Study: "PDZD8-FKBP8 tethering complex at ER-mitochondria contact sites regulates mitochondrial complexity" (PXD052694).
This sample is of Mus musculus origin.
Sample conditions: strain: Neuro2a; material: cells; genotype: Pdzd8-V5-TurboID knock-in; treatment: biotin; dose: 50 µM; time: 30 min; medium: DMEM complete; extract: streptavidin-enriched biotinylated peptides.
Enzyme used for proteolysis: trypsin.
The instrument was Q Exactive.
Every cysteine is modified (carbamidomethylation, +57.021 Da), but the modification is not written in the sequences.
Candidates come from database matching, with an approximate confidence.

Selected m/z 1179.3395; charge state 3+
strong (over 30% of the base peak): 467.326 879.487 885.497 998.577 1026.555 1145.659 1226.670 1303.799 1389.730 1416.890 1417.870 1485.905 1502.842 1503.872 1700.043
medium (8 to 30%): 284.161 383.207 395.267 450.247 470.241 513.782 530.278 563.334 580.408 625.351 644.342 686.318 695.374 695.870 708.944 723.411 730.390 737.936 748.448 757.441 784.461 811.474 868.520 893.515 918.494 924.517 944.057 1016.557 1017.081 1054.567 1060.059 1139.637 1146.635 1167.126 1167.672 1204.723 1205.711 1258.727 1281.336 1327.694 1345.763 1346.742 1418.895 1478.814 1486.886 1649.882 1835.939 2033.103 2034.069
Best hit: FLPQGTPISLIPMLIIIETISLFIQPMALAVR, good
Precursor mass error: -10.1 ppm | Neutral mass: 3534.997 Da | Termini: one end was not made by the enzyme | Order not fixed by the main ion series: F1-T6, P7-I11, P12-I20, P26-R32
Peak labels: 644.342 -> b6; 757.441 -> y7; 885.497 -> y8; 998.577 -> y9; 1145.659 -> y10; 1167.672 -> b11; 1258.727 -> y11; 1345.763 -> y12